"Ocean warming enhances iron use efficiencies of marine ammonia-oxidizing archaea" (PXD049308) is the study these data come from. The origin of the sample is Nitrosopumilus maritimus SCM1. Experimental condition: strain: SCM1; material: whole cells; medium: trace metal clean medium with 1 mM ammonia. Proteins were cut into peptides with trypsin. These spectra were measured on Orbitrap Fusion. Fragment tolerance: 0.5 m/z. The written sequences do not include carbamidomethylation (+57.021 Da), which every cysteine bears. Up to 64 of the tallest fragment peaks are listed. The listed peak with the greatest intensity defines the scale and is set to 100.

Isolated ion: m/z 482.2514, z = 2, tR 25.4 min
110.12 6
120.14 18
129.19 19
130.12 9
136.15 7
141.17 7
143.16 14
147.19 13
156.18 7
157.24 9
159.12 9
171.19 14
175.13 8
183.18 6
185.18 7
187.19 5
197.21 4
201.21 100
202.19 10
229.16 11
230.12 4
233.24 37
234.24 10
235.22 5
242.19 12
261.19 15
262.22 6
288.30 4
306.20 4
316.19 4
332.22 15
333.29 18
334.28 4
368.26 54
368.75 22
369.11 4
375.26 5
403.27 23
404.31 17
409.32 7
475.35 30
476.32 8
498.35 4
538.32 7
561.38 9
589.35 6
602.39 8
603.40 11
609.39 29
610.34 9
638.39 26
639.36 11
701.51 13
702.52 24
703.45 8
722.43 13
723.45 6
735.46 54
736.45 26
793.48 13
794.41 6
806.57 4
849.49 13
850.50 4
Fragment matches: 147.19: y1 +K, 333.29: y2 +W, 404.31: y3 +A, 475.35: y4 +A, 638.39: y5 +Y, 735.46: y6 +P, 368.26: y6 2+, 229.16: b2 +DI, 129.19: y1-H2O, 316.19: y2-NH3, 201.21: a2, 603.40: a6, 136.15: imm(Y), 159.12: imm(W), 476.32: y4 iso1, 639.36: y5 iso1, 736.45: y6 iso1
Possible sequences:
- DIPYAAWK (very strong, 99%)
Modifications: none; Elemental formula: C47H66N10O12; Precursor error: +2.2 ppm; Intensity explained: 47%; Backbone bonds with an ion: 6 of 7; Protein: Arginine--tRNA ligase (argS, A9A493); Residues: 324-331; Taxon: Nitrosopumilus maritimus; Order not shown by the fragments: D1-I2